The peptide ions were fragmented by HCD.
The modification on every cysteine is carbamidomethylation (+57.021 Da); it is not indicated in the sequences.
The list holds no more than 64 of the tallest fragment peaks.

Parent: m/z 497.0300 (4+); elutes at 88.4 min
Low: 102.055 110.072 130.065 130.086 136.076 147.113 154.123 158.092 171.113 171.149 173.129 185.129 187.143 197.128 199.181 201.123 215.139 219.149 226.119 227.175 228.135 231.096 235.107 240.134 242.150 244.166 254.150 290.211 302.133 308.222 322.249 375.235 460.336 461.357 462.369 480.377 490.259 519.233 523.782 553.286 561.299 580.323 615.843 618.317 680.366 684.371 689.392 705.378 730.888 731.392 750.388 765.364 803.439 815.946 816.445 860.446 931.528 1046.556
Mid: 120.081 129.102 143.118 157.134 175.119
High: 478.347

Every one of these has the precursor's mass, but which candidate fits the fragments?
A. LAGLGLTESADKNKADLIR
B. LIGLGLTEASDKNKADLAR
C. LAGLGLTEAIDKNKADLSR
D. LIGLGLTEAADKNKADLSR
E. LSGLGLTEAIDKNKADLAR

Answer: C (LAGLGLTEAIDKNKADLSR).

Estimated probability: 0.99
Peak assignments: 102.055 = E immonium; 157.134 = a2; 158.092 = y1-NH3; 175.119 = y1; 185.129 = b2; 228.135 = internal GLG; 242.150 = b3; 302.133 = internal TEA; 375.235 = y3; 490.259 = y4; 523.782 = y9++; 561.299 = y5; 580.323 = y10++; 615.843 = y11++; 680.366 = y12++; 689.392 = y6; 730.888 = y13++; 731.392 = y13++ isotope; 803.439 = y7; 815.946 = y15++; 816.445 = y15++ isotope; 931.528 = y8; 1046.556 = y9